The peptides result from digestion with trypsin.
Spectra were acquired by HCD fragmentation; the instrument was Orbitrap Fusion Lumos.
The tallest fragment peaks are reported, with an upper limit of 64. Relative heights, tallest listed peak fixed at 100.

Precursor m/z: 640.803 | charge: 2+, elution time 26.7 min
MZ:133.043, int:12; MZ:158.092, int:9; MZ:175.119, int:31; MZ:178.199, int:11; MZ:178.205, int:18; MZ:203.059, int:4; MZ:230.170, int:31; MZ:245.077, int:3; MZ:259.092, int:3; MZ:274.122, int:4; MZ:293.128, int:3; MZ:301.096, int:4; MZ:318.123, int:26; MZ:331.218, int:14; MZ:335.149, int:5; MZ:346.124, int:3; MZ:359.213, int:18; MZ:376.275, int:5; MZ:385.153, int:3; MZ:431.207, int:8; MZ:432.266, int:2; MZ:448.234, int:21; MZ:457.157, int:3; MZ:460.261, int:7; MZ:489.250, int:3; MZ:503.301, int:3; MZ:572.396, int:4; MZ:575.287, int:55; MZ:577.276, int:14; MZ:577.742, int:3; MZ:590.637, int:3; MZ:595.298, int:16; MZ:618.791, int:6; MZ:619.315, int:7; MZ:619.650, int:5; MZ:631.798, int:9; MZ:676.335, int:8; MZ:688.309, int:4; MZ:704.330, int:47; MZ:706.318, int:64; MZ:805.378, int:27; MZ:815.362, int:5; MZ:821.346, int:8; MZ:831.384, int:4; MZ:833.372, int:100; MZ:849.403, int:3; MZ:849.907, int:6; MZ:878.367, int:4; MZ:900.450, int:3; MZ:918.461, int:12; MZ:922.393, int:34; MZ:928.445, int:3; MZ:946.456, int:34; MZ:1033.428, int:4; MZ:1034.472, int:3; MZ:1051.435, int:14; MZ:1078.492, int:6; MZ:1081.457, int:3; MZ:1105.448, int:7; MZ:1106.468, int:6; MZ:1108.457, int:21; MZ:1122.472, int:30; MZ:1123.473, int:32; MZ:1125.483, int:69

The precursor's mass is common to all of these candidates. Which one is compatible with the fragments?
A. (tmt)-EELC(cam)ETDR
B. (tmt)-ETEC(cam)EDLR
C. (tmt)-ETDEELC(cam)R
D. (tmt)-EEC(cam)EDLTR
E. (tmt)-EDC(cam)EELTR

The answer is C.

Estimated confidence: 0.99
Annotated peaks: y1 (175.119), y2 (335.149), y3 (448.234), y4 (577.276), y5 (706.318), y6 (821.346), y7 (922.393), b1 (359.213), b2 (460.261), b3 (575.287), b4 (704.330), b5 (833.372), b6 (946.456), y1-NH3 (158.092), y2-NH3 (318.123), y3-NH3 (431.207), y5-H2O (688.309), b5-H2O (815.362), b6-H2O (928.445), a1 (331.218), a2 (432.266), a4 (676.335), a5 (805.378), a6 (918.461), precursor-H2O++ (631.798), int DE (245.077), int EE (259.092), int LC(cam) (274.122), int TDE (346.124), immonium C(cam) (133.043), tag ion (230.170)